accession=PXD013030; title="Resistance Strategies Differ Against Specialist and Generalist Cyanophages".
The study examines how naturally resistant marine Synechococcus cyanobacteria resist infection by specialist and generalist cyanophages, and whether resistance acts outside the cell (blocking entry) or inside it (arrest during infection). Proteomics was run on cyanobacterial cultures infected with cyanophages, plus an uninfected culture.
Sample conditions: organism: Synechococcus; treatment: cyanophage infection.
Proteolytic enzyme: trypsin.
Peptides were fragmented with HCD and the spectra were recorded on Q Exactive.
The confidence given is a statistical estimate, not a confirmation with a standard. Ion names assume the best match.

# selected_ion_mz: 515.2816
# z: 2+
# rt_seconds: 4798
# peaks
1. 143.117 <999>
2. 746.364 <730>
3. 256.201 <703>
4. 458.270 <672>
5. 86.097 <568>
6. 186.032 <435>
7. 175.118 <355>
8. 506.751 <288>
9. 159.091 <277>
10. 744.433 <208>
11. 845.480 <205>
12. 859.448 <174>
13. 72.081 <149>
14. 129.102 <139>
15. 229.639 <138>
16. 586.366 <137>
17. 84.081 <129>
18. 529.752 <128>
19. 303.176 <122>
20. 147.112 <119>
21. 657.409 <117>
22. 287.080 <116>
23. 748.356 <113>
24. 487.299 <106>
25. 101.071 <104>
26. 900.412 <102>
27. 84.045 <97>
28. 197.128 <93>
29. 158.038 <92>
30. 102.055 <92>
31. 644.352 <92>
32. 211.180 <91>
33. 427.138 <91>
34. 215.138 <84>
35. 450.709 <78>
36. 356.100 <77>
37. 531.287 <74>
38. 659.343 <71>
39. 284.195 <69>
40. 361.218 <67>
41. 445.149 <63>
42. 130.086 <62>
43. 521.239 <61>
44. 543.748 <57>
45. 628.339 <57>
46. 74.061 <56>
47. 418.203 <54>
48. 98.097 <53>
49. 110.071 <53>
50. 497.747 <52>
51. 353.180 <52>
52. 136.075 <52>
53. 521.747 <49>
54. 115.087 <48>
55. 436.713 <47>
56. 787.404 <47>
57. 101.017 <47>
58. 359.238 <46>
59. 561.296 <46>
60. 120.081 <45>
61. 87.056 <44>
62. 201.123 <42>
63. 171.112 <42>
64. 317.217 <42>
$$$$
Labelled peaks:
  147.112 y1
  317.217 y3
  746.364 y7
  859.448 y8
  171.112 b1
  284.195 b2
  129.102 y1-18
  130.086 y1-17
  143.117 a1
  256.201 a2
  72.081 immonium V
  84.045 immonium E-18
  84.081 immonium K-17
  86.097 immonium L/I
  101.071 immonium Q
  102.055 immonium E
Sequence: [+57.0215]-LIGQDEAVK, 85%
Mass error: -1.5 ppm
Explained intensity: 43%
Cleavages seen: 4 of 8
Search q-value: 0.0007